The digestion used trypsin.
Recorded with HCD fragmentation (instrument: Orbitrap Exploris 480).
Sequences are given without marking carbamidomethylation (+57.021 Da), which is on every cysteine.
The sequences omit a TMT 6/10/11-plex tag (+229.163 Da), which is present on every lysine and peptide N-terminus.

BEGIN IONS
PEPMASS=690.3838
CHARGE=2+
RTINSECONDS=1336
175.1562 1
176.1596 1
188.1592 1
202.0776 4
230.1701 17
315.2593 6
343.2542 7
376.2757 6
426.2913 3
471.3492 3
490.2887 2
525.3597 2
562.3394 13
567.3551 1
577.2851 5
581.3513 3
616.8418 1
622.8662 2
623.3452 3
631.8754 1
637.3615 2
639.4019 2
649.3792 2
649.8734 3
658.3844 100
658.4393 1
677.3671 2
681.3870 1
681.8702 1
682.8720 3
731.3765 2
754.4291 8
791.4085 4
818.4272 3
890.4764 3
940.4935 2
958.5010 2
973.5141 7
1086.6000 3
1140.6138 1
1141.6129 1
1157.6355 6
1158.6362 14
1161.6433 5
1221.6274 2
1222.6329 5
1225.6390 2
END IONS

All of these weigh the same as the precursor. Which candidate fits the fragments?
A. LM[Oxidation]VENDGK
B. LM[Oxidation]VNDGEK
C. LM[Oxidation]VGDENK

B fits best. Matching b and y ions: 5 for A, 8 for B and 5 for C.

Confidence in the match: 99%
Fragment annotation: 230.1701 = tag ion, 315.2593 = a1, 343.2542 = b1, 376.2757 = y1, 426.2913 = b2-CH4SO, 490.2887 = b2, 525.3597 = b3-CH4SO, 562.3394 = y3, 639.4019 = b4-CH4SO, 658.3844 = prec-CH4SO²⁺, 677.3671 = y4, 681.8702 = prec-NH3²⁺, 754.4291 = b5-CH4SO, 791.4085 = y5, 818.4272 = b5, 890.4764 = y6, 940.4935 = b7-CH4SO, 973.5141 = y7-CH4SO